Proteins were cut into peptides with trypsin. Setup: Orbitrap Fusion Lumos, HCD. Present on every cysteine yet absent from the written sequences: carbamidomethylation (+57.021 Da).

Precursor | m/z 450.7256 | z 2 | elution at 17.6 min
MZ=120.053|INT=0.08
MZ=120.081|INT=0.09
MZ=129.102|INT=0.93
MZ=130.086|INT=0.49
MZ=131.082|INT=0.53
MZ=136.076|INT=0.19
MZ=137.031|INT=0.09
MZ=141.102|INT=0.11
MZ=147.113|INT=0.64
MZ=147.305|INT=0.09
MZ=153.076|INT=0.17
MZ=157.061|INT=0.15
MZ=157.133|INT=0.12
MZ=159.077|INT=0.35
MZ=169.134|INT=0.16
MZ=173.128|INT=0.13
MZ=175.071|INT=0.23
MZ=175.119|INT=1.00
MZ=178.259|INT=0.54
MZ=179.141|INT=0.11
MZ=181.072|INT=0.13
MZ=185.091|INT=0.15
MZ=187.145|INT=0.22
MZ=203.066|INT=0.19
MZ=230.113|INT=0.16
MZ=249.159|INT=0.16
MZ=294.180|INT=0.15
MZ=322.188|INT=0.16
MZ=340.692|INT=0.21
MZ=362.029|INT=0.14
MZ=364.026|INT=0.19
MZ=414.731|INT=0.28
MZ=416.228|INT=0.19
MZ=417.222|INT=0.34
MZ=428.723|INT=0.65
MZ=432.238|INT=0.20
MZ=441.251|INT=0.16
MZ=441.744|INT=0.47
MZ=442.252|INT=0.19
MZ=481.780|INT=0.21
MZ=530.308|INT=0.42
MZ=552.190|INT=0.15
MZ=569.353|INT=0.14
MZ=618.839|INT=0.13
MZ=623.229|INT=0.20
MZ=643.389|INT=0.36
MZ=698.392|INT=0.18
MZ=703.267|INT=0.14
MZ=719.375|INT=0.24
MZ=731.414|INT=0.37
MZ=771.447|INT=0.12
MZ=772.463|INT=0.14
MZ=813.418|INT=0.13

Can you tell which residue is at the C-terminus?
The residue is lysine (K).

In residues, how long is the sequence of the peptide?
7 amino acid residues.

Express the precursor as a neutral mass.
Subtract 1.00728 from the m/z and multiply the result by 2: 899.437 Da.

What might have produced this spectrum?
SDEKFFK
Confidence: almost certain, 99%
Runners-up: nothing close

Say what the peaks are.
147.11 → y1+
294.18 → y2+
441.25 → y3+
569.35 → y4+
698.39 → y5+
813.42 → y6+
203.07 → b2+
129.10 → y1-H2O+
130.09 → y1-NH3+
340.69 → y5-H2O++
175.07 → a2+
120.08 → imm. F

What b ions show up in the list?
b2.

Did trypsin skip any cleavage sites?
The enzyme failed to cut after K4, giving a count of 1.

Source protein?
Inactive dipeptidyl peptidase 10 (Dpp10, Q6NXK7), residues 664 to 670.

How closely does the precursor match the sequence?
Taking 450.7267 as the calculated m/z, the error equals -2.5 ppm.